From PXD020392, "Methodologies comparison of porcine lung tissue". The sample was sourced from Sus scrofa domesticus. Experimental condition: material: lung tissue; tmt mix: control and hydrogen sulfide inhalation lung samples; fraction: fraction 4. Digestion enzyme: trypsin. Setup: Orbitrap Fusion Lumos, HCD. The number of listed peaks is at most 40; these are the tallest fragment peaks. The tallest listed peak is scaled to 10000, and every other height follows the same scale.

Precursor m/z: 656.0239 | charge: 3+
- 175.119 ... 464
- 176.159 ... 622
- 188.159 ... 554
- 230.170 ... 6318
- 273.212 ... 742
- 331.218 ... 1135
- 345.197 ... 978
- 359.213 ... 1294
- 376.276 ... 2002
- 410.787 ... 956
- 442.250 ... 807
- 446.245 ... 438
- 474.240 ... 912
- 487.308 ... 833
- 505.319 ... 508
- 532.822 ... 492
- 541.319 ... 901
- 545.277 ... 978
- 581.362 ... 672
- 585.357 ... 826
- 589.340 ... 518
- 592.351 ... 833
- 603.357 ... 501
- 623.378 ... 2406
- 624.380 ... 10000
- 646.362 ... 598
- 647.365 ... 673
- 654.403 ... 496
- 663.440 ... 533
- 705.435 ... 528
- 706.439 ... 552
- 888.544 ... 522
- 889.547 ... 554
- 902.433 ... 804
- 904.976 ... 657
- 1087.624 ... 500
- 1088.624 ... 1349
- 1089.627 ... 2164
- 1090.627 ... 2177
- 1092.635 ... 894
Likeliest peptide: (+229.16)-DEALEDEDSK(+229.16)K(+229.16)
Confidence: 99%
Mods: a TMT 6/10/11-plex tag on the N-terminus, a TMT 6/10/11-plex tag on K10 and a TMT 6/10/11-plex tag on K11; Chemical formula: C75[13C]12H143N16[15N]3O31; Precursor mass error: -0.6 ppm; Bonds covered: 6 of 10; Neutral mass: 1965.050 Da; Residues the ladder does not order: L4-D6, E7-D8, S9-K10
Fragment annotation: 230.170 tag ion, 376.276 y1, 345.197 b1, 545.277 b3, 410.787 y3++, 474.240 b2, 902.433 b6, 532.822 y5++, 446.245 a2